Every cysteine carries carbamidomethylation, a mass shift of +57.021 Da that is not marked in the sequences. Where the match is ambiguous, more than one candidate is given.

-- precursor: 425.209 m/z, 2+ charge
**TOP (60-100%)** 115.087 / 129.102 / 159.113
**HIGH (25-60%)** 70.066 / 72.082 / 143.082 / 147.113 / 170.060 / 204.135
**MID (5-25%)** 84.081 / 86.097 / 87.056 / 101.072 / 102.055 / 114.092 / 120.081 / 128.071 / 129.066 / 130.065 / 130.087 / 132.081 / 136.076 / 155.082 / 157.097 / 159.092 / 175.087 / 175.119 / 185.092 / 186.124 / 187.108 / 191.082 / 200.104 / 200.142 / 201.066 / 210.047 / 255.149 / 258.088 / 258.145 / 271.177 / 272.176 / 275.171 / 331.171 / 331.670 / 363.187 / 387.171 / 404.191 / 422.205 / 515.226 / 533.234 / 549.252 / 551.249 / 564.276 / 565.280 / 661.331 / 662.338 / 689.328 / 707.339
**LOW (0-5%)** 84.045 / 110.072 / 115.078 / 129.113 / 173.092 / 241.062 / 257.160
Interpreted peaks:
| m/z | ion |
|---|---|
| 147.113 | y1 |
| 204.135 | y2 |
| 422.205 | y3 |
| 551.249 | y4 |
| 707.339 | y6 |
| 143.082 | b2 |
| 200.104 | b3 |
| 129.102 | y1-H2O |
| 130.087 | y1-NH3 |
| 186.124 | y2-H2O |
| 187.108 | y2-NH3 |
| 533.234 | y4-H2O |
| 689.328 | y6-H2O |
| 115.087 | a2 |
| 72.082 | V immonium |
| 84.045 | E-H2O immonium |
| 84.081 | K-NH3 immonium |
| 102.055 | E immonium |
| 159.092 | W immonium |
Candidate peptides: {"AAGVEW[Dioxidation]GK": "90%"}
Modifications: dioxidation on W6
Elemental formula: C37H56N10O13
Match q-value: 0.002
Source protein: HMG box domain-containing protein (hmg-1.1, G5EFV4)
Organism: Caenorhabditis elegans
Precursor neutral mass: 848.403 Da

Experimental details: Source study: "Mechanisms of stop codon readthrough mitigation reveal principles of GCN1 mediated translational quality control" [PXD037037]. Species in the dataset: Caenorhabditis elegans and Homo sapiens. Digested with trypsin. Spectra were recorded on Q Exactive HF using HCD fragmentation.